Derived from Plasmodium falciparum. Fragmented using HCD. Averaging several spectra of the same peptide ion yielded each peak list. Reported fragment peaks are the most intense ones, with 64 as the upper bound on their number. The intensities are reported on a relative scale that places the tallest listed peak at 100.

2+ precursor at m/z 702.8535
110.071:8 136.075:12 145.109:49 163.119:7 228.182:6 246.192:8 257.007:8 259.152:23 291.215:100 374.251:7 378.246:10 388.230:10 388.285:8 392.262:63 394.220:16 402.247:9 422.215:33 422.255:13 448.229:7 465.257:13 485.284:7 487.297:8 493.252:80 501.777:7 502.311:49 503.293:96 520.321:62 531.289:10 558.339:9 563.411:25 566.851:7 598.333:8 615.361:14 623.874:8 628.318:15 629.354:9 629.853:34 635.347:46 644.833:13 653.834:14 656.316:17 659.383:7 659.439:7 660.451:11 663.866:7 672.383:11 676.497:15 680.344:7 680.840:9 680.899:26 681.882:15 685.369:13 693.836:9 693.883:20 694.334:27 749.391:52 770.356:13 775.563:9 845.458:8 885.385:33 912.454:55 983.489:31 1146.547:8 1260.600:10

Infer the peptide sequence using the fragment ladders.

At charge 2+, a precursor m/z of 702.8535 gives a neutral mass of 1403.692 Da.

Reading from the C-terminal end, the y series starts at water plus a proton (19.018):
y1 291.215: +272.197 = K(+144.10)
y2 392.262: +101.047 = T
y3 520.321: +128.059 = Q
y4 635.347: +115.026 = D
y5 749.391: +114.044 = N
y6 912.454: +163.063 = Y
y7 983.489: +71.035 = A
y8 1146.547: +163.058 = Y
Remainder from the last y ion to MH+: 258.15 = N with the terminal +144.10

The b series is read from the N-terminus and starts from a proton (1.007):
b1 259.152: +258.145 = N with the terminal +144.10
b2 422.215: +163.063 = Y
b3 493.252: +71.037 = A
b4 656.316: +163.064 = Y
b5 770.356: +114.040 = N
b6 885.385: +115.029 = D
Going from the last b ion to the whole peptide (MH+ minus water): 501.30 = an unresolved gap

The matching peptide is (+144.10)-NYAYNDQTK(+144.10); 1403.692 Da is its calculated mass.

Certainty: very high, 99%
Fragment matches: 136.075 -> imm(Y), 145.109 -> whole tag, 259.152 -> b1+, 291.215 -> y1+, 374.251 -> y2-H2O+, 392.262 -> y2+, 394.220 -> a2+, 422.215 -> b2+, 465.257 -> a3+, 493.252 -> b3+, 502.311 -> y3-H2O+, 503.293 -> y3-NH3+, 520.321 -> y3+, 628.318 -> a4+, 635.347 -> y4+, 656.316 -> b4+, 694.334 -> prec-NH3++, 749.391 -> y5+, 770.356 -> b5+, 885.385 -> b6+, 912.454 -> y6+, 983.489 -> y7+, 1146.547 -> y8+